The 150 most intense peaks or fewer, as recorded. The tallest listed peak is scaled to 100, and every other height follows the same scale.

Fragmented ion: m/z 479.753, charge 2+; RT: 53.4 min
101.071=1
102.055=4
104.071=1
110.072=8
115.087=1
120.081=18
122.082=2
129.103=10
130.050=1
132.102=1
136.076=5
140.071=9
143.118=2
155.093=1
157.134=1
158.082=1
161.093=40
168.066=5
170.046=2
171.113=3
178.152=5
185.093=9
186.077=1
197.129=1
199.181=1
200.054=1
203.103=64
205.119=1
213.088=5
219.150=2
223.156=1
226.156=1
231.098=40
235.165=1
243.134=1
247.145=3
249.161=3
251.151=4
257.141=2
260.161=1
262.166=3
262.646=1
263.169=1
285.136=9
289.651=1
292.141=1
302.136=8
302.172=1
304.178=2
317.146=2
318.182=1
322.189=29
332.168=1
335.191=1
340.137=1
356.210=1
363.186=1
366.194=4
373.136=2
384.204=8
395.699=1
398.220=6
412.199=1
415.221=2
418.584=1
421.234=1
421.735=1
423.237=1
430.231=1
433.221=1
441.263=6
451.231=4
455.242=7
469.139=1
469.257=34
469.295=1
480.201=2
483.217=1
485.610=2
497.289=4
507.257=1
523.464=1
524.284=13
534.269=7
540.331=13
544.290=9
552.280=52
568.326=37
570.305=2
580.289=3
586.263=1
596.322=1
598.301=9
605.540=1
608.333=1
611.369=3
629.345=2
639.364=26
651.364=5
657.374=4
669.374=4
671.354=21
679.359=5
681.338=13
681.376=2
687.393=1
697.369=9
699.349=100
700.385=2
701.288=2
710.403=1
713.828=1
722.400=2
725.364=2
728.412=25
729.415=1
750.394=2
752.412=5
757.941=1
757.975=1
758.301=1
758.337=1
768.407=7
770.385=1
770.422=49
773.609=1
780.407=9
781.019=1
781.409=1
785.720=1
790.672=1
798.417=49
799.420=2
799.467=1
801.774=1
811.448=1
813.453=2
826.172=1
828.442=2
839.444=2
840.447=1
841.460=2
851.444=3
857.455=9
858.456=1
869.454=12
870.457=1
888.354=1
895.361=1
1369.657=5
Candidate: TEALHFVAA
Conf.: 0.99
Also possible: none
PTMs: none | Molecular formula: C44H67N11O13 | Theoretical neutral mass: 957.4920 Da | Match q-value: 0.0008 | Source protein: Major centromere autoantigen B (CENPB, P07199) | Position in protein: 362-370 | Measured neutral mass: 957.491 Da
Marked peaks: 699.349 = b6+; 203.103 = a2+; 552.280 = b5+; 798.417 = b7+; 770.422 = a7+; 231.098 = b2+; 161.093 = y2+; 469.257 = ALHF internal; 322.189 = ALH internal; 728.412 = y7+; 671.354 = a6+; 120.081 = F immonium; 681.338 = b6-H2O+; 524.284 = a5+; 869.454 = b8+; 285.136 = HF internal; 780.407 = b7-H2O+; 544.290 = y5+; 857.455 = y8+; 302.136 = b3+; 110.072 = H immonium; 384.204 = HFV internal; 534.269 = b5-H2O+; 455.242 = HFVA internal; 398.220 = LHF internal; 213.088 = b2-H2O+; 451.231 = EALH internal; 251.151 = LH internal; 497.289 = LHFV internal; 102.055 = E immonium; 657.374 = y6+; 171.113 = VA internal; 247.145 = FV internal; 851.444 = b8-H2O+; 219.150 = FV-CO internal; 839.444 = y8-H2O+; 799.420 = b7+ 13C; 143.118 = VA-CO internal; 841.460 = a8+; 257.141 = HF-CO internal; 415.221 = b4+; 729.415 = y7+ 13C; 260.161 = y3+; 318.182 = FVA internal; 840.447 = y8-H2O+ 13C; 870.457 = b8+ 13C; 781.409 = b7-H2O+ 13C; 223.156 = LH-CO internal; 858.456 = y8+ 13C

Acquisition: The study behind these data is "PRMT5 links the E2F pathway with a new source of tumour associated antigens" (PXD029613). Taxonomy: Homo sapiens. The sample: strain: HCT116; material: colon cancer cells. Enzyme field: none; sample not digested. The mass spectrometer used for acquisition was Orbitrap Fusion Lumos.